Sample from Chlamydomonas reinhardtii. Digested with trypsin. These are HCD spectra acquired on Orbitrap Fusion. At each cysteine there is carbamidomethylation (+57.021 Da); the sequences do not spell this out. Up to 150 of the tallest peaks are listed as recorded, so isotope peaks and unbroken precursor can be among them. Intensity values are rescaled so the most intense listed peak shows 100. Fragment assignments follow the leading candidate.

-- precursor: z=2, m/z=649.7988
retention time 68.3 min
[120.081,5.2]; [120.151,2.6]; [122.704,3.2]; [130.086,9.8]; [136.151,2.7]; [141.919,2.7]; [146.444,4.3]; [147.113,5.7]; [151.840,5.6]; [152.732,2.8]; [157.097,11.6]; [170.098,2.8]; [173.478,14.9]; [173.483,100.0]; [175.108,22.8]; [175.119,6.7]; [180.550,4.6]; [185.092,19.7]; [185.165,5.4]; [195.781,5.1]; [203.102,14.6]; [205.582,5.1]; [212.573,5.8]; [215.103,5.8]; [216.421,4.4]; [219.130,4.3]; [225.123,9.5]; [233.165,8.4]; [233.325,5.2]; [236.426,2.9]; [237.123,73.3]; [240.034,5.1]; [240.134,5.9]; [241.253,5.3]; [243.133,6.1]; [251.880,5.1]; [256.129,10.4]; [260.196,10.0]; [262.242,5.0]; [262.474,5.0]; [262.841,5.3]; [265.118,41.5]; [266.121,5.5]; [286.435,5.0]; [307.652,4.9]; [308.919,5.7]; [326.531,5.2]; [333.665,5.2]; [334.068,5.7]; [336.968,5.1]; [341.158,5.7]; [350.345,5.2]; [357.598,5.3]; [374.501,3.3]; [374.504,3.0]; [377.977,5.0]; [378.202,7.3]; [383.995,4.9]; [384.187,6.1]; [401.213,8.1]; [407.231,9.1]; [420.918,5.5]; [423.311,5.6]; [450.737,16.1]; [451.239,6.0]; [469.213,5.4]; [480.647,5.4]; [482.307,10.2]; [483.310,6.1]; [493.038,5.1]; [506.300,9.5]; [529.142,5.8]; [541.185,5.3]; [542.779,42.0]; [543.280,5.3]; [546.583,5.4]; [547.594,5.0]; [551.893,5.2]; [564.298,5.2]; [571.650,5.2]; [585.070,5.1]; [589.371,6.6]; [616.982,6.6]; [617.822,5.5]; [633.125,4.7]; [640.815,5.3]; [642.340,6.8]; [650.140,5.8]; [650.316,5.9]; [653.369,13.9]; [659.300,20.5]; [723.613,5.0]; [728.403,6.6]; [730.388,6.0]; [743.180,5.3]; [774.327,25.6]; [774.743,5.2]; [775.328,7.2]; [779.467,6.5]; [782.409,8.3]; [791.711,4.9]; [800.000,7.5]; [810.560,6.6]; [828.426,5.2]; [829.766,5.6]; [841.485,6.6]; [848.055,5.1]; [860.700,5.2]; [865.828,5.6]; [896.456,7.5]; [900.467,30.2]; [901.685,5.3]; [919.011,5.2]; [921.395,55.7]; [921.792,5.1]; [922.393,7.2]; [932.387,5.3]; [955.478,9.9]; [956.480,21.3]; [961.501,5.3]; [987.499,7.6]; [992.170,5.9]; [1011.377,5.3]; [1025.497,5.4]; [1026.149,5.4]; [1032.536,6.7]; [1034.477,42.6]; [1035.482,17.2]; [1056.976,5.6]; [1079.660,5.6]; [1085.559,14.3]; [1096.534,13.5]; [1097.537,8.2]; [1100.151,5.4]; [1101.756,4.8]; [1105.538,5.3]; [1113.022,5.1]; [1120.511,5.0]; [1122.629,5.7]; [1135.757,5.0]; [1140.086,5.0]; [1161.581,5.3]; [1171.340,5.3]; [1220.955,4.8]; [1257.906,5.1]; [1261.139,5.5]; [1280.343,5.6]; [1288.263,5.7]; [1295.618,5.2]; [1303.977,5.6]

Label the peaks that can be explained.
immonium F (120.081); y1 (175.119); a2 (237.123); b2 (265.118); b2 13C (266.121); b3 (378.202); y3-NH3 (384.187); y3 (401.213); y5 (659.300); y6 (774.327); y6 13C (775.328); y7 (921.395); y7 13C (922.393); y8 (1034.477); y8 13C (1035.482)

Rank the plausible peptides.
TYIFDEEPER - 99%

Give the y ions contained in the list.
y1, y3, y5, y6, y7 and y8.

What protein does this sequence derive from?
ATP phosphoribosyltransferase (CHLRE_09g410650v5, A0A2K3DFM2), residues 395 to 404.

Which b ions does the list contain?
b2 and b3.